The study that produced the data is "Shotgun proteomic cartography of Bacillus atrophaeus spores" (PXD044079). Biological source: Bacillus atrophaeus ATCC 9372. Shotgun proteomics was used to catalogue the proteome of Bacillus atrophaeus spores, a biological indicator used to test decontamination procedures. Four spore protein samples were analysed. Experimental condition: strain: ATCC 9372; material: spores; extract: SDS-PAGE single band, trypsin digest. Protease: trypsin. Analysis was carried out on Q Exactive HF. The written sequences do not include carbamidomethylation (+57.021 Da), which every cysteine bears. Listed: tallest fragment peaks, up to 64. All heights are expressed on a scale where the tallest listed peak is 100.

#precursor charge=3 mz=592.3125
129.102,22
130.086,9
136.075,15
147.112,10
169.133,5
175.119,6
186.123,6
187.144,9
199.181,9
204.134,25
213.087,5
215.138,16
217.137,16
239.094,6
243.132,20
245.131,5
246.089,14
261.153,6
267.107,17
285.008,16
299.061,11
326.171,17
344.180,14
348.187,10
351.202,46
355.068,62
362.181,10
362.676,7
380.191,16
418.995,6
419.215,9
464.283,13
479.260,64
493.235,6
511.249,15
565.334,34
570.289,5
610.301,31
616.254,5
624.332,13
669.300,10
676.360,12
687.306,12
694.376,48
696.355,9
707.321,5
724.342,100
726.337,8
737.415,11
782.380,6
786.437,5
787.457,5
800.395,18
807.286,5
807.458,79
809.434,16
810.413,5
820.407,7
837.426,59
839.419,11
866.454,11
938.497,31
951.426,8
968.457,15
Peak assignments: 147.11 -> y1, 204.13 -> y2, 351.20 -> y3, 464.28 -> y4, 565.33 -> y5, 694.38 -> y6, 807.46 -> y7, 938.50 -> y8, 267.11 -> b2, 380.19 -> b3, 479.26 -> b4, 610.30 -> b5, 724.34 -> b6, 362.68 -> b6++, 837.43 -> b7, 419.22 -> b7++, 968.46 -> b8, 129.10 -> y1-H2O, 130.09 -> y1-NH3, 186.12 -> y2-H2O, 676.36 -> y6-H2O, 362.18 -> b3-H2O, 707.32 -> b6-NH3, 820.41 -> b7-NH3, 809.43 -> a7, 187.14 -> int. TL-CO, 215.14 -> int. TL, 217.14 -> int. LM-CO, 243.13 -> int. EL, 245.13 -> int. LM, 246.09 -> int. MN, 326.17 -> int. LET-H2O, 344.18 -> int. LET
Assignment: HELVMNLMLETLFGK
Chance of being right: 99%
Not ruled out: none
Molecular formula: C80H131N19O22S2 | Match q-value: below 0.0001 | Protein match: Processing protease (BATR1942_06235, A0ABM5LWW2) | Location: 279-293 | Measured neutral mass: 1773.916 Da | Order taken from the database: H1-E2